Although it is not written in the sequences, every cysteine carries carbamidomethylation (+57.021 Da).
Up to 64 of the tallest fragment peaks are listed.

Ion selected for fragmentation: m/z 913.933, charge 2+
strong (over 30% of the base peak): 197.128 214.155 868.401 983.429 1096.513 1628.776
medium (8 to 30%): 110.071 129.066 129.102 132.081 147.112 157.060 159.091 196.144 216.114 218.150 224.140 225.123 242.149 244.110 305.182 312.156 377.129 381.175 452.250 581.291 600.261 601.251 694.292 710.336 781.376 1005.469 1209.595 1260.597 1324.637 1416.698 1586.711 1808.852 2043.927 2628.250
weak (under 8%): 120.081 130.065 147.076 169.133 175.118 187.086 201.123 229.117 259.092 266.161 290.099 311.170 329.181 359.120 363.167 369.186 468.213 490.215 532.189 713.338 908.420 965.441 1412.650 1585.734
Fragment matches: y_1 +K 147.11 | y_2 +A 218.15 | y_3 +S 305.18 | y_4 +F 452.25 | y_5 +E 581.29 | y_6 +E 710.34 | y_7 +A 781.38 | y_8 +S 868.40 | y_9 +D 983.43 | y_10 +L 1096.51 | y_11 +I 1209.60 | y_12 +D 1324.64 | y_15 +SSS 1585.73 | b_2 +QI 242.15 | b_3 +S 329.18 | y_1-H2O 129.10 | y_2-NH3 201.12 | b_2-H2O 224.14 | b_2-NH3 225.12 | b_3-H2O 311.17 | b_3-NH3 312.16 | b_6-H2O 600.26 | b_6-NH3 601.25 | b_7-H2O 713.34 | a_2 214.16 | internal DI 229.12 | internal EE 259.09 | internal SSD 290.10 | internal SSSD 377.13 | imm F 120.08
Ranked matches:
1. QISSSDILDSAEEFSAK	99%
Mods: none
Monoisotopic mass: 1825.8582 Da
Explained intensity: 49%
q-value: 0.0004
Measured neutral mass: 1825.851 Da
Residues whose order the peaks leave open: Q1-I2

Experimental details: Sample details: material: cells. Proteins were proteolysed with trypsin. Mass spectrometer used: Orbitrap Fusion Lumos.